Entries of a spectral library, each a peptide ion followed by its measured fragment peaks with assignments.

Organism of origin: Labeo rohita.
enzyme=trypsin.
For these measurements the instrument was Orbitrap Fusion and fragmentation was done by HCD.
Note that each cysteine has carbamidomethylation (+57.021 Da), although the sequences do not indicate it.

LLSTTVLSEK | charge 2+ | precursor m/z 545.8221
110.071	101	?
120.080	120	?
129.101	207	y1-H2O
130.085	295	y1-NH3
132.080	131	?
136.075	165	?
141.065	95	?
143.117	147	?
147.112	154	y1
157.096	118	?
157.132	137	?
159.075	148	?
159.091	185	?
169.059	66	?
171.112	79	?
173.127	70	?
173.464	150	?
173.483	67	?
175.106	171	?
175.119	105	?
185.091	372	?
185.127	92	?
186.086	77	?
187.070	136	?
187.086	73	?
187.143	78	?
199.179	884	a2
201.122	108	?
203.101	166	?
212.101	135	?
215.138	90	?
216.112	164	?
217.136	67	?
227.174	303	b2
244.107	91	?
256.128	469	?
274.138	167	?
301.113	106	?
363.185	200	y3
389.203	89	?
432.234	69	?
476.267	158	y4
492.222	83	?
503.270	189	?
517.305	106	?
539.285	106	?
575.332	86	y5
590.810	103	?
620.277	170	?
622.249	74	?
632.310	224	?
676.380	130	y6
703.347	807	?
753.379	113	?
762.305	101	?
777.424	145	y7
806.356	248	?
816.429	396	?
864.460	999	y8
875.396	90	?
887.464	565	?
905.430	80	?
977.534	134	y9
1077.555	131	?
Match confidence: confident

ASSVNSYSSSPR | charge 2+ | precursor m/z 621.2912
110.070	54	?
127.038	83	?
127.086	139	?
129.101	518	?
130.085	79	?
131.081	84	a2
136.075	63	imm. Y
141.101	55	?
143.116	139	?
147.112	124	?
155.081	52	?
159.033	54	?
159.075	97	b2
159.111	177	?
171.075	163	?
173.054	53	?
173.127	54	?
173.470	567	?
175.117	67	y1
185.579	55	?
199.314	61	?
202.080	66	?
210.085	225	?
213.122	58	?
228.097	335	b3-H2O
245.075	57	?
256.093	73	?
256.126	73	?
258.107	160	?
272.169	80	y2
283.108	68	?
299.169	145	?
309.150	61	?
314.176	123	?
327.164	119	b4-H2O
359.202	67	y3
370.169	77	?
391.213	156	?
408.199	88	?
442.567	77	?
446.235	95	y4
533.264	411	y5
536.745	444	?
558.331	106	?
567.221	129	?
571.288	72	?
588.280	104	?
588.784	136	?
614.314	75	?
625.250	70	?
627.332	132	?
658.334	143	?
658.830	200	?
684.358	82	?
696.326	371	y6
781.415	347	?
783.357	404	y7
815.386	196	?
880.375	107	y8-NH3
897.400	999	y8
953.460	99	?
996.464	135	y9
1072.494	121	?
1083.484	80	?
Match confidence: confident

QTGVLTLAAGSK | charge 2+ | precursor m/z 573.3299
101.070	48	a1
129.101	251	y1-H2O
130.085	58	y1-NH3
133.042	163	?
140.069	89	?
147.112	143	y1
157.060	63	?
159.091	93	?
173.127	999	?
173.468	182	?
184.107	101	?
185.091	147	?
195.076	47	?
201.122	387	?
202.119	76	a2
212.102	99	b2-H2O
213.085	68	b2-NH3
215.138	58	int LT
229.117	64	?
230.112	122	b2
234.143	78	y2
235.070	74	?
258.143	97	int TGV
269.123	61	b3-H2O
287.134	47	b3
288.132	82	?
291.164	164	y3
298.116	55	?
316.128	46	?
323.169	55	?
340.197	46	?
341.180	402	?
362.201	217	y4
368.191	93	b4-H2O
369.175	205	b4-NH3
386.202	64	b4
433.238	221	y5
521.265	62	?
546.320	219	y6
555.318	123	?
555.813	91	?
564.320	749	precursor-H2O++
565.314	117	?
586.351	121	?
587.355	134	?
601.282	100	?
603.307	81	?
630.352	49	?
647.368	536	y7
694.324	58	?
740.357	76	?
759.343	53	?
760.450	636	y8
796.484	70	?
797.488	131	?
816.447	76	?
827.393	179	?
910.458	73	?
916.537	363	y10
917.530	217	?
918.515	51	?
940.474	69	?
1017.587	95	y11
1041.520	103	?
Match confidence: confident

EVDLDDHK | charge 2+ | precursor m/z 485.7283
101.070	70	?
102.054	145	a1
104.247	47	?
110.070	476	imm. H
120.080	146	?
120.451	53	?
127.086	94	?
127.167	60	?
129.101	633	y1-H2O
130.084	149	y1-NH3
133.042	101	?
136.074	140	?
145.096	191	?
147.112	164	y1
159.075	92	?
159.090	112	?
173.090	142	?
173.127	199	?
173.475	775	?
175.116	190	?
183.111	797	?
201.121	999	a2
211.105	127	b2-H2O
215.138	116	?
229.118	92	b2
237.133	181	?
244.164	118	?
266.157	134	y2-H2O
284.170	360	y2
314.158	103	y5++
335.647	94	?
368.112	99	?
371.671	105	y6++
384.200	144	?
386.200	92	?
399.196	134	y3
414.194	299	?
475.244	92	?
476.717	391	precursor-H2O++
496.209	117	y4-H2O
514.223	335	y4
547.248	116	?
568.229	181	?
614.238	145	?
627.305	274	y5
638.301	126	?
655.685	109	?
656.094	140	?
671.286	119	?
689.310	141	?
724.314	146	y6-H2O
725.299	115	y6-NH3
742.330	578	y6
881.056	95	?
Match confidence: confident

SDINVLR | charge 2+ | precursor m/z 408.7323
102.054	110	?
110.070	85	?
115.049	106	?
115.086	40	?
116.070	55	?
120.080	164	?
127.086	38	?
129.101	395	?
130.085	133	?
131.081	72	?
136.074	247	?
141.101	63	?
147.112	184	?
156.112	38	?
157.059	330	?
157.132	49	?
158.091	111	y1-NH3
159.091	66	?
161.090	44	?
173.127	145	?
173.470	328	?
175.070	219	a2
175.118	649	y1
183.111	87	?
185.164	53	?
186.122	89	?
197.127	58	?
199.070	40	?
201.122	551	?
203.065	224	b2
204.132	38	?
214.117	69	?
215.137	39	?
228.133	94	?
228.169	39	?
229.117	69	?
244.037	94	?
246.154	65	?
260.195	45	?
270.141	54	?
271.174	174	y2-NH3
274.184	40	?
276.165	85	?
288.201	301	y2
293.110	46	?
300.153	60	?
327.201	79	int INV
357.121	38	?
375.232	362	?
387.269	271	y3
401.285	50	?
458.233	43	?
484.283	131	y4-NH3
486.160	55	?
488.316	143	?
501.310	999	y4
512.278	96	?
518.291	70	?
533.242	54	?
589.325	267	?
606.295	45	?
614.393	506	y5
628.407	80	?
729.417	127	y6
Match confidence: confident